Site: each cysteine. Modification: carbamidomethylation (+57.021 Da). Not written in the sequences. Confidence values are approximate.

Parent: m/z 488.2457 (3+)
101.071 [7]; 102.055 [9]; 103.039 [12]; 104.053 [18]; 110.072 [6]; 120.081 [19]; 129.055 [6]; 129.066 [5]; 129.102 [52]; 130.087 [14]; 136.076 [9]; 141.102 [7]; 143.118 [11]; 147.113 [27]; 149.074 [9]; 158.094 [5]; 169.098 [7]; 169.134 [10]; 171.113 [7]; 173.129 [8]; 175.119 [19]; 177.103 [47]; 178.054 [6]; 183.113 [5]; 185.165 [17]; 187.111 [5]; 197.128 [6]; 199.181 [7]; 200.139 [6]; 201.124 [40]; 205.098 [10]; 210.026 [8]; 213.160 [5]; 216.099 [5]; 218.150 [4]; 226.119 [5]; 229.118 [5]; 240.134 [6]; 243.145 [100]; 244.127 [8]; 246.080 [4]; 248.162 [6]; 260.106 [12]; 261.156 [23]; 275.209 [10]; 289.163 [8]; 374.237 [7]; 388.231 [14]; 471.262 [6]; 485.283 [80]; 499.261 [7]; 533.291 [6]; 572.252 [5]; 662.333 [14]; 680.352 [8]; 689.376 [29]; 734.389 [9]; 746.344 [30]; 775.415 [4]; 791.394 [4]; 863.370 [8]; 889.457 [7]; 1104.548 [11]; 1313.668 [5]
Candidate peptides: {"MQVSQNLEEEKK": 0.90}
Modified residues: none | Mass error: +1.3 ppm | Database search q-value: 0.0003 | Taxon: Saccharomyces cerevisiae | Measured neutral mass: 1461.715 Da | Residues whose order the peaks leave open: M1-Q2, S4-Q5
Peak annotations: imm Q (101.071) | imm E (102.055) | imm M (104.053) | y1-H2O+ (129.102) | y1-NH3+ (130.087) | y1+ (147.113) | b2+ (260.106) | y2+ (275.209) | y4+ (533.291) | y5+ (662.333) | y6+ (775.415) | y7+ (889.457) | y9+ (1104.548) | y11-H2O+ (1313.668)

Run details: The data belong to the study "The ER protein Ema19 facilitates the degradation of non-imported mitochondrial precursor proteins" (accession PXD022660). The study covers Chlamydomonas reinhardtii and Saccharomyces cerevisiae. Digestion of the proteins employed trypsin. The instrument was Q Exactive HF. Fragment peaks have been charge-reduced to 1+ wherever their charge could be determined.